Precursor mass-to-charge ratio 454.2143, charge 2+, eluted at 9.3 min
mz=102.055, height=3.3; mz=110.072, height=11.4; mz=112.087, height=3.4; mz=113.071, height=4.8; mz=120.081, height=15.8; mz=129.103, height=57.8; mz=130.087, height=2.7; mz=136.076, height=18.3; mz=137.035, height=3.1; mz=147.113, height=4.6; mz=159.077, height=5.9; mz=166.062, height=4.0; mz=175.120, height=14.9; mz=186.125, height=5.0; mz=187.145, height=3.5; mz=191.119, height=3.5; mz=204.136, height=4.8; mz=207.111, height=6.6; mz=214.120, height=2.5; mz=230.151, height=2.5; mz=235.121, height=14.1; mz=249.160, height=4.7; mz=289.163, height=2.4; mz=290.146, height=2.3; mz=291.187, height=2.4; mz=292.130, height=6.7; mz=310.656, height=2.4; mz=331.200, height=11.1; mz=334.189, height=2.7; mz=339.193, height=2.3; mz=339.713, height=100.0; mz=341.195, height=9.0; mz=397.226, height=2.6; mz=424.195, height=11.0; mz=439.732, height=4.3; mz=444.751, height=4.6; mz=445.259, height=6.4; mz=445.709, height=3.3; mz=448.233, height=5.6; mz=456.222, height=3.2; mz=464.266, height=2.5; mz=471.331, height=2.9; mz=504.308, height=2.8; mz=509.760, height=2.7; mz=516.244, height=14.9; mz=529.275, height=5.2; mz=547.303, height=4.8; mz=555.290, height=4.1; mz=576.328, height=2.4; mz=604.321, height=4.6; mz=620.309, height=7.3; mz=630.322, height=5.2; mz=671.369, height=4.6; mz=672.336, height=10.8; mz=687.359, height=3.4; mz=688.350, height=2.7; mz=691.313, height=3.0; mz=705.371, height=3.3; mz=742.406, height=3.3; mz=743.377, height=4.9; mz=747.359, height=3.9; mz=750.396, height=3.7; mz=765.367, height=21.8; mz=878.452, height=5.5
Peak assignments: y1 = 147.113, y5 = 620.309, y5^2 = 310.656, b2 = 159.077, y1-18 = 129.103, y1-17 = 130.087, imm. E = 102.055, imm. F = 120.081
Proposed sequence: TGEPFDNK (fairly high)
Mods: none; Elemental formula: C39H58N10O15; Share of listed intensity explained: 20%; Protein: DNA-directed RNA polymerase subunit beta (rpoB, A0A8S0VVU2); Residues: 926-933; Measured neutral mass: 906.414 Da

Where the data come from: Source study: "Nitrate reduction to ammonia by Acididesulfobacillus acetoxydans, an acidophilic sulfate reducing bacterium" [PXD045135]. Origin (species): Acididesulfobacillus acetoxydans. Recorded for this sample: strain: DSM 29876; material: cells; medium: anoxic basal medium with glycerol and yeast extract; time: mid-exponential phase; treatment: nitrate as electron acceptor (20 mM nitrate). Proteolytic enzyme: trypsin. Measured on Orbitrap Exploris 480 (HCD).